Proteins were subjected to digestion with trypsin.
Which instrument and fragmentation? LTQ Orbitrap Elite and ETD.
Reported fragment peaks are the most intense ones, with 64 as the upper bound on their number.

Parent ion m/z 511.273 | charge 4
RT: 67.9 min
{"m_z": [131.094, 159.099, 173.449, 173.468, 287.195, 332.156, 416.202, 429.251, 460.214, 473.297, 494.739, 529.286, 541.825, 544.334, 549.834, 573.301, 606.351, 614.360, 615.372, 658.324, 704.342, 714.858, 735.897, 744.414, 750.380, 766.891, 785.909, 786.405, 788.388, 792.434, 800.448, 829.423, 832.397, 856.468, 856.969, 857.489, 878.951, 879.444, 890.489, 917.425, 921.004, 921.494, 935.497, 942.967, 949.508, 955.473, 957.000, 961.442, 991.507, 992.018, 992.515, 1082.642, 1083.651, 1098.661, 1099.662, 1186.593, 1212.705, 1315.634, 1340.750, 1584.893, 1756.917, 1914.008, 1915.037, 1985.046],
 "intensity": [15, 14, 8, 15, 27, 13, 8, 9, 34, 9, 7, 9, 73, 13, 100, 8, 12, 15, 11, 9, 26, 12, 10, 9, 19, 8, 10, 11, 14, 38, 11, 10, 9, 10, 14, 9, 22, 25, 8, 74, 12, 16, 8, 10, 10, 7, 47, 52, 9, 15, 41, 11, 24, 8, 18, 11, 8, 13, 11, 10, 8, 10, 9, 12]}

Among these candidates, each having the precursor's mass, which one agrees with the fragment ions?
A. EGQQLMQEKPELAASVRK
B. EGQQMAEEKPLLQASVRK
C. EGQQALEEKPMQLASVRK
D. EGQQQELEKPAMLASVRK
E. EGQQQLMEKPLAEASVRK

Choice A, EGQQLMQEKPELAASVRK. The c and z ion matches total 29 for A, 14 for B, 14 for C, 14 for D and 23 for E.

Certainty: 99%
Annotation: 1098.661 -> y10 | 131.094 -> z1 +K | 287.195 -> z2 +R | 473.297 -> z4 +SV | 544.334 -> z5 +A | 615.372 -> z6 +A | 857.489 -> z8 +EL | 429.251 -> z8²⁺ | 1082.642 -> z10 +KP | 541.825 -> z10²⁺ | 606.351 -> z11²⁺ +E | 735.897 -> z13²⁺ +MQ | 792.434 -> z14²⁺ +L | 856.468 -> z15²⁺ +Q | 332.156 -> c3 +EGQ | 460.214 -> c4 +Q | 573.301 -> c5 +L | 704.342 -> c6 +M | 832.397 -> c7 +Q | 961.442 -> c8 +E | 1186.593 -> c10 +KP | 1315.634 -> c11 +E | 658.324 -> c11²⁺ | 714.858 -> c12²⁺ +L | 750.380 -> c13²⁺ +A | 785.909 -> c14²⁺ +A | 829.423 -> c15²⁺ +S | 1756.917 -> c16 +V | 878.951 -> c16²⁺ | 957.000 -> c17²⁺ +R | 1083.651 -> z10+H | 1340.750 -> z12+H | 786.405 -> c14²⁺ isotope | 856.969 -> z15²⁺ isotope